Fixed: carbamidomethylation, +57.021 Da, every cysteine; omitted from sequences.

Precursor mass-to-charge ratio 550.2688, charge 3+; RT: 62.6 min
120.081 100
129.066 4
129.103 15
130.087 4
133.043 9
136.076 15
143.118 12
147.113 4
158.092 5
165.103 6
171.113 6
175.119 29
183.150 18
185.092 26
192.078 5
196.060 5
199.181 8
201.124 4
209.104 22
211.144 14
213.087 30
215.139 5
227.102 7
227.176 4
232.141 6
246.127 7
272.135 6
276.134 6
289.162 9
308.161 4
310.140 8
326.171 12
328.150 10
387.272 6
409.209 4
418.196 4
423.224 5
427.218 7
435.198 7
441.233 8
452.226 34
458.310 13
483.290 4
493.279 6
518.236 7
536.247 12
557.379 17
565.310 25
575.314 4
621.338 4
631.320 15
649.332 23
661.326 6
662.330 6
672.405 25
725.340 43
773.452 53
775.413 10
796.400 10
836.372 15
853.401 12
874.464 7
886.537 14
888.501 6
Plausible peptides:
1. AHPETLFQCLYNR, 0.99
Calculated mass: 1647.7828 Da; Precursor mass error: +1.1 ppm; Bond coverage: 10 of 12; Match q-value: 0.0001; Protein: WD domain G-beta repeat protein (MXAN_1658, Q1DBR3); Protein positions: 40-52; Organism: Myxococcus xanthus
Ions assigned: 120.081 F immonium; 133.043 C(cam) immonium; 136.076 Y immonium; 158.092 y1-NH3; 175.119 y1; 209.104 b2; 215.139 internal-TL; 227.102 internal-PE; 272.135 y2-NH3; 276.134 internal-FQ; 289.162 y2; 310.140 internal-PET-H2O; 328.150 internal-PET; 435.198 b4; 441.233 internal-PETL; 452.226 y3; 518.236 b5-H2O; 536.247 b5; 565.310 y4; 621.338 a6; 631.320 b6-H2O; 649.332 b6; 725.340 y5; 796.400 b7; 836.372 y6-NH3; 853.401 y6
Another precursor seems to contribute: DPLTDVALVR, charge 2, m/z 549.81; its peaks: 213.087 b2; 326.171 b3; 387.272 y3; 427.218 b4; 458.310 y4; 557.379 y5; 672.405 y6; 773.452 y7; 886.537 y8

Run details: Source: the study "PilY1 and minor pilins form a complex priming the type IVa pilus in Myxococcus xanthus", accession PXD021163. The sample is from Myxococcus xanthus DK 1622. Conditions of this sample: strain: DK1622 derivative. The protein sample was treated with trypsin for digestion. These spectra were measured on Q Exactive.